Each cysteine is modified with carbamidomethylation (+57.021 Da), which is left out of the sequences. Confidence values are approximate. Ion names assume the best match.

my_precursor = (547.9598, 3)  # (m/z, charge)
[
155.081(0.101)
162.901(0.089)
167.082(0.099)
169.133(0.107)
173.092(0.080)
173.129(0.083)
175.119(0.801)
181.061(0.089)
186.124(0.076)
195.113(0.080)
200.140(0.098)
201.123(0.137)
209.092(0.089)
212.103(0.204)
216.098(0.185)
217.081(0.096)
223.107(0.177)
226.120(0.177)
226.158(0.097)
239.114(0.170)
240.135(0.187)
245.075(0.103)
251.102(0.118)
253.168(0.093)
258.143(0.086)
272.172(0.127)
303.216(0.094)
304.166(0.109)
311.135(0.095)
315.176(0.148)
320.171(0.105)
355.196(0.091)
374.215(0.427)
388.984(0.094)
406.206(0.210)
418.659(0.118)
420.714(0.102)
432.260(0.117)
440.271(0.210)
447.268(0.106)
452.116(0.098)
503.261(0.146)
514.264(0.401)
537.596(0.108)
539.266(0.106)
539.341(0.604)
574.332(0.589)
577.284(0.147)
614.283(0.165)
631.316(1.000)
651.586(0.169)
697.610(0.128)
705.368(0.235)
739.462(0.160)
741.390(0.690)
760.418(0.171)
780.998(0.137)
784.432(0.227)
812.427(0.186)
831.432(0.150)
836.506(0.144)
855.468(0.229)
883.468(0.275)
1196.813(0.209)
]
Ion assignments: y1 at 175.12, y3 at 374.22, y4 at 503.26, y5 at 631.32, b4 at 514.26, b6 at 741.39, b7 at 812.43, b8 at 883.47, b2-NH3 at 253.17, a7 at 784.43, a8 at 855.47
Peptide call: LRDEINAAKQEAQR
ID confidence: very strong, 99%
Modified residues: none
Molecular formula: C67H116N24O24
Calculated monoisotopic mass: 1640.8594 Da
Mass error: -1.1 ppm
Matched intensity: 37%
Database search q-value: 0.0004
Residues the ladder does not order: L1-E4, I5-N6, A12-Q13
Likely also present: QEYDESGPSIVHRK, charge 3, m/z 548.94; its peaks: y2 at 303.22, y3 at 440.27, y4 at 539.34, y6 at 739.46, y7 at 836.51

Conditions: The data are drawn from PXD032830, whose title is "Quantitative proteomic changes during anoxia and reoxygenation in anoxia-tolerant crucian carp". Tissue lysis, acetone precipitation, reduction and alkylation, trypsin digestion, ZipTip C18 cleanup; nano-LC on a 50 cm PepMap C18 column with a Q Exactive, data-dependent top-10 HCD, label-free quantification. The sample: organism: Carassius carassius. Digest: trypsin. Spectrometer: Q Exactive.